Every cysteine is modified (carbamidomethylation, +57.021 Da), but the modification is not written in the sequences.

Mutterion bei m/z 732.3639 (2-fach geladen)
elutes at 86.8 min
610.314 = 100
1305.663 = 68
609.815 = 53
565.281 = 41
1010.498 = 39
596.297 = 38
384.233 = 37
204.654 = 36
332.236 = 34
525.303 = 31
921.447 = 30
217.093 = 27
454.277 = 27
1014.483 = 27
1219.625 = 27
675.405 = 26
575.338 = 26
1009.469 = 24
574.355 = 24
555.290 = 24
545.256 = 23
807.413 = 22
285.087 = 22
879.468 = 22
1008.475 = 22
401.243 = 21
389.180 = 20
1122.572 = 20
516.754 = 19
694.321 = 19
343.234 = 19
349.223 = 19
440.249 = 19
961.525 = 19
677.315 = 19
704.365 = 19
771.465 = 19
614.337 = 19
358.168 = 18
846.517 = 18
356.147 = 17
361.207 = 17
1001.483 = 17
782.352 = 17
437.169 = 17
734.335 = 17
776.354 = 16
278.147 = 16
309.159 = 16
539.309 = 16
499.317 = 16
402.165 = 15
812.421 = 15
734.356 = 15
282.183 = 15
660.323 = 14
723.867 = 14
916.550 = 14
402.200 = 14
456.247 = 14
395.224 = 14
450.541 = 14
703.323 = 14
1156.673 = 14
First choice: GTSPLSNLETWMK, probability 0.99
Molecular formula: C64H102N16O21S; Calculated mass: 1462.7126 Da; From protein: Putative leucine--tRNA ligase, mitochondrial (SPAC4G8.09, Q09828); Position in protein: 474-486; Organism: Schizosaccharomyces pombe; Order not fixed by the main ion series: G1-T2, P4-L5, T10-K13
Fragment ions:
456.247 → b5
565.281 → y4
609.815 → y10^2
694.321 → y5
807.413 → y6
921.447 → y7
1008.475 → y8
1305.663 → y11

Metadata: The biological material was derived from Schizosaccharomyces pombe 927. Sample details: material: mitochondria; extract: anti-cMyc immunoprecipitate. For digestion, trypsin was used. The mass spectrometer was timsTOF Pro.